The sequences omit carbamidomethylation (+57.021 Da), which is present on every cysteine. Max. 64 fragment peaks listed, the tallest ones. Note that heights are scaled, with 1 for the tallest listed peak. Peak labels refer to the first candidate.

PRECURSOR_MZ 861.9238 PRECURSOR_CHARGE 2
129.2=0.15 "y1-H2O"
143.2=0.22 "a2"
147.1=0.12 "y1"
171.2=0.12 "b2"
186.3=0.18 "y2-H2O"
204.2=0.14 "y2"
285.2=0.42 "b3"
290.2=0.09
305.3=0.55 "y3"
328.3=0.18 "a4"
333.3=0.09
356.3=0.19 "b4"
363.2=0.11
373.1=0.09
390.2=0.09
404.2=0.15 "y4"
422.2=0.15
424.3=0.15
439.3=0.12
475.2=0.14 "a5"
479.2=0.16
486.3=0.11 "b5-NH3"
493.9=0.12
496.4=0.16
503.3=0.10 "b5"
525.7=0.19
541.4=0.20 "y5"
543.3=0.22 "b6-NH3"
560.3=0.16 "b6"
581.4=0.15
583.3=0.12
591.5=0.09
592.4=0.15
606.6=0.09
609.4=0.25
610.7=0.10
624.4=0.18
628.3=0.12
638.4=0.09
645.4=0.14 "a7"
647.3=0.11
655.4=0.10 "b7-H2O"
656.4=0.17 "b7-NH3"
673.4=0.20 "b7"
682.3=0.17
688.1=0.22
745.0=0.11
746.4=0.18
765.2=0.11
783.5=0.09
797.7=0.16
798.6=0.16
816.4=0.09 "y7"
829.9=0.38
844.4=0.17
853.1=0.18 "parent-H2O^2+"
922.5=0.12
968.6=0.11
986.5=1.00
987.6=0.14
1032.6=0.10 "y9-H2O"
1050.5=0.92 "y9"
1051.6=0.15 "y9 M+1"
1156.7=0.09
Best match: GLNAM[Oxidation]GIPHQM[Oxidation]HVTGK, high
Mods: oxidation on M5 and oxidation on M11
Calculated monoisotopic mass: 1721.8341 Da
Precursor mass error: -0.6 ppm
Intensity explained: 47%
Backbone bonds with an ion: 12 of 15
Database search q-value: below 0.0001
Neutral mass: 1721.833 Da
Residues the ladder does not order: G1-L2, P8-H9, Q10-M11

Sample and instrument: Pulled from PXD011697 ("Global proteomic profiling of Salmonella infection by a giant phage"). Conditions of this sample: organism: Salmonella enterica serovar Typhimurium; material: cells; medium: M9CA medium with glucose. Digestion of the proteins employed trypsin. Tandem mass spectra were obtained on Orbitrap Fusion Lumos. Low-resolution MS/MS; allow 0.5 m/z on fragment masses.